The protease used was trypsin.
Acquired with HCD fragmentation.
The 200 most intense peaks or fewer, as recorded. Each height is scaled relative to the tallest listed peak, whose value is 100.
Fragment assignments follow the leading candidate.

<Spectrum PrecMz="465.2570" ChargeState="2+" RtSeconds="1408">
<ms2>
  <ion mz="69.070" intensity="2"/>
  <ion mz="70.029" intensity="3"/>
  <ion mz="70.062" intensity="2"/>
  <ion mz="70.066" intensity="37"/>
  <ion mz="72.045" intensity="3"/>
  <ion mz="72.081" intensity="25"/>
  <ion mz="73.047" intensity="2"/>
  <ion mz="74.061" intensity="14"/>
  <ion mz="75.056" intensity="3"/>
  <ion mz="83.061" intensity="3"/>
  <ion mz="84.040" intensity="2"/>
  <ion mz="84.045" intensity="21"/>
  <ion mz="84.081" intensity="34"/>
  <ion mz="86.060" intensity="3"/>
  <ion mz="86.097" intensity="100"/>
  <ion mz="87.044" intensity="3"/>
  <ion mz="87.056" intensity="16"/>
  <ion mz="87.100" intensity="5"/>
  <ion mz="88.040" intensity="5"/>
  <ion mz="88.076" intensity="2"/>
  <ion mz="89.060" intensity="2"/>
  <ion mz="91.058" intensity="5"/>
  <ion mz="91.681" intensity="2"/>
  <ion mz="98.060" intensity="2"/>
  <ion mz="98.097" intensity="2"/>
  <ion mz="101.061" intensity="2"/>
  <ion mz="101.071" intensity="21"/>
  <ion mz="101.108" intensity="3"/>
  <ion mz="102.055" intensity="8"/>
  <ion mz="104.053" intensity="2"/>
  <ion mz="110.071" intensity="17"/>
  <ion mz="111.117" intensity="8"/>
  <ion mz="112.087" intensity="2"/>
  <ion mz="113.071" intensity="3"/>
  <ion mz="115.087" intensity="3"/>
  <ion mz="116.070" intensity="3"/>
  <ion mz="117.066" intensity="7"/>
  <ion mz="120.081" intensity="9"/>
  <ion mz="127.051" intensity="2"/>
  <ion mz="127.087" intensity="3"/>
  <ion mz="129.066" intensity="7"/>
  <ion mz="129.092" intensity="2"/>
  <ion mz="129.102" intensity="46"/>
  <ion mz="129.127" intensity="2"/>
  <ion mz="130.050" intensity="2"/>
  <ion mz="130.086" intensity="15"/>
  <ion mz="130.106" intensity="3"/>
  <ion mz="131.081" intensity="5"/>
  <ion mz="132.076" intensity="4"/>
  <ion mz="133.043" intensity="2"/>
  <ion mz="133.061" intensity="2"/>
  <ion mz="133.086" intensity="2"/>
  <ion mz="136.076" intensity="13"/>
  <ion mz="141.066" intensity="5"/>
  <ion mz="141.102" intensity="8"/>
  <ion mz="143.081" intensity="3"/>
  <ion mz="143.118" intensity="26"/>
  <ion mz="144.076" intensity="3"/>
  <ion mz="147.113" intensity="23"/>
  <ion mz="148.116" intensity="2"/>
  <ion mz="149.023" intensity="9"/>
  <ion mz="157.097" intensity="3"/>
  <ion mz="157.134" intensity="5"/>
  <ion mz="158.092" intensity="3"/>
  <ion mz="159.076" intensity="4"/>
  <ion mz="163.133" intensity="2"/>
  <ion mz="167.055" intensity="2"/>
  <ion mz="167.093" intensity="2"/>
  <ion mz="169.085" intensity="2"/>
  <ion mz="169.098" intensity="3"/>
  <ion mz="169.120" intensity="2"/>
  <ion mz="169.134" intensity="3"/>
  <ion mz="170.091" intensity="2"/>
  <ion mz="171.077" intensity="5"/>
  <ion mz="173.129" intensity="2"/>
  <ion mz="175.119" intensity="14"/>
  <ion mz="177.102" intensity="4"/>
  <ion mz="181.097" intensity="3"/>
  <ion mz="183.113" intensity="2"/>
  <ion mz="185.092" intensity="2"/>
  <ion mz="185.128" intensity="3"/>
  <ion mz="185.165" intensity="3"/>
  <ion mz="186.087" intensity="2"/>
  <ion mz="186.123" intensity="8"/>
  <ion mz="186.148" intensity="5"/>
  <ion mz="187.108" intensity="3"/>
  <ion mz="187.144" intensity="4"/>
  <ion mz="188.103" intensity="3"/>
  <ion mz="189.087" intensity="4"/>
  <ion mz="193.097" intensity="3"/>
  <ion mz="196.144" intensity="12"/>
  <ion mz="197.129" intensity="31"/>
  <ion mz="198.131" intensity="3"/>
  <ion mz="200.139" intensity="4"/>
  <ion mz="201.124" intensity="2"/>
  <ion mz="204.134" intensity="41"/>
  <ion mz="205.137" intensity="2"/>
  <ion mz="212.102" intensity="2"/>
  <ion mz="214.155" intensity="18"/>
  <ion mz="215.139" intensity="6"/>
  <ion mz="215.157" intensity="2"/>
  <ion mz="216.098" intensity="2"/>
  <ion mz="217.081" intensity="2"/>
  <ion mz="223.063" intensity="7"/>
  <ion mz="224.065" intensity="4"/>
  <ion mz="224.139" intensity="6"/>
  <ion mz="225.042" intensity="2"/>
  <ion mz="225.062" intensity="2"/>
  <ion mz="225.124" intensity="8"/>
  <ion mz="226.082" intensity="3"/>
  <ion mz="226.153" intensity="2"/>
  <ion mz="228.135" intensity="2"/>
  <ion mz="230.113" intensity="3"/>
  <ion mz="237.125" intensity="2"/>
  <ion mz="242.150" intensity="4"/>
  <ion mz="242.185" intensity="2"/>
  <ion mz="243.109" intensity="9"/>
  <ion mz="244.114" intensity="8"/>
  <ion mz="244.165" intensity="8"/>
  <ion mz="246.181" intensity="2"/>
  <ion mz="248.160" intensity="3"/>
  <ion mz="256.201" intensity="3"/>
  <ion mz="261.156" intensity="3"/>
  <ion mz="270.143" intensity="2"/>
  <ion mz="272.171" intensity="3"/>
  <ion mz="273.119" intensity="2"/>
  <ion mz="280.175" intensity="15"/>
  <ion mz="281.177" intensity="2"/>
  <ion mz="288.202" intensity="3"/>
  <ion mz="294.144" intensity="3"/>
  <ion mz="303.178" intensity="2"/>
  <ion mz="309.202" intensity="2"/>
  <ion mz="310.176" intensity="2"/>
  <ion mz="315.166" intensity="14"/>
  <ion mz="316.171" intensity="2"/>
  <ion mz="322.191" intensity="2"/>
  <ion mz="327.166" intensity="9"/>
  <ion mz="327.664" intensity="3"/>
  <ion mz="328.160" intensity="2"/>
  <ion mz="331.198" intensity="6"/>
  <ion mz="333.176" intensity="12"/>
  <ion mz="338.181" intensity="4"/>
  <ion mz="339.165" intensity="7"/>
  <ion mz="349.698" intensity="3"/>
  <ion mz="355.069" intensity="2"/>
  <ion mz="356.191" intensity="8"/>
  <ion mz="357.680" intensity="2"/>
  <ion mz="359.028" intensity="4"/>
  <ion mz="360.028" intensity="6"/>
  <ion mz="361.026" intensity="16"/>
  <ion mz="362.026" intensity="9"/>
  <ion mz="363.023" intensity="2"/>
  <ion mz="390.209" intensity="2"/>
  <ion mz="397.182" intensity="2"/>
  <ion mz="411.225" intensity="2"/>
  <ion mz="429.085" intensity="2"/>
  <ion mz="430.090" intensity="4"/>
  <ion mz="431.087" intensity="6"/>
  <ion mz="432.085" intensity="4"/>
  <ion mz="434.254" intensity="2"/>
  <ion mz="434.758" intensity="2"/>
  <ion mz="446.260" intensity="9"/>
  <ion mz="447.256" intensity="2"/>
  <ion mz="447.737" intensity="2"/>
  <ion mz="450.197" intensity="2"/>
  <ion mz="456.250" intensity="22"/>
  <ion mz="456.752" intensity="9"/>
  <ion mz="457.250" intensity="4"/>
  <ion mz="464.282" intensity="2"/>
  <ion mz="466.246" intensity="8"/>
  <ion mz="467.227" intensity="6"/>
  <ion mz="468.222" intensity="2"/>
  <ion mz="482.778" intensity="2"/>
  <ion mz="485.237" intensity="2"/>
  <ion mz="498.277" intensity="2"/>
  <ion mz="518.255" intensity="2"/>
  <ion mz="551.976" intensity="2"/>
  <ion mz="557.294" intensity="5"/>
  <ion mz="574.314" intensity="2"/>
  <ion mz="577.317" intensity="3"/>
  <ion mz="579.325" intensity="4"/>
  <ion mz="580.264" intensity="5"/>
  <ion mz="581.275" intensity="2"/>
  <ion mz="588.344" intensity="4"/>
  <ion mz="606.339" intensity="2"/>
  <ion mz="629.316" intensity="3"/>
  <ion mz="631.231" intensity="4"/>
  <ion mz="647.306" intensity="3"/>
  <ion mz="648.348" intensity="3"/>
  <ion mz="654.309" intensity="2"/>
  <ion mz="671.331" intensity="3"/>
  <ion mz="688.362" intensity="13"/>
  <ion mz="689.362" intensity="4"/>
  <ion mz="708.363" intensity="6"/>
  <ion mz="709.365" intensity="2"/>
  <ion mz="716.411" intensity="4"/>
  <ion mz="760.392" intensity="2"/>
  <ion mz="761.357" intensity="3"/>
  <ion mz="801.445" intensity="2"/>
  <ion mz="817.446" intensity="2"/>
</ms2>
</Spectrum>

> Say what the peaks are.
147.113 y1, 204.134 y2, 333.176 y3, 446.260 y4, 574.314 y5, 688.362 y6, 801.445 y7, 242.150 b2, 356.191 b3, 129.102 y1-H2O, 130.086 y1-NH3, 186.123 y2-H2O, 187.108 y2-NH3, 315.166 y3-H2O, 557.294 y5-NH3, 671.331 y6-NH3, 224.139 b2-H2O, 225.124 b2-NH3, 338.181 b3-H2O, 339.165 b3-NH3, 467.227 b4-NH3, 579.325 b5-H2O, 708.363 b6-H2O, 101.071 a1, 214.155 a2, 456.250 precursor-H2O 2+, 485.237 internal NQLE, 84.045 imm. E-H2O, 84.081 imm. K-NH3, 86.097 imm. L/I, 87.056 imm. N, 101.108 imm. K, 102.055 imm. E, 87.100 imm. L/I isotope, 148.116 y1 isotope, 205.137 y2 isotope, 215.157 a2 isotope, 316.171 y3-H2O isotope, 456.752 precursor-H2O 2+ isotope, 457.250 precursor-H2O 2+ 2nd isotope, 689.362 y6 isotope, 709.365 b6-H2O isotope

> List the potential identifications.
QLNQLEGK (confidence 99%)

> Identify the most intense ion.
m/z 86.097 is assigned as imm. L/I, that is, the immonium ion of leucine or isoleucine.

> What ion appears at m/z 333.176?
That peak, m/z 333.176, is y3: the last 3 residues (EGK), charge 1+.

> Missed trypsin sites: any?
None present.

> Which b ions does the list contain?
b2 and b3.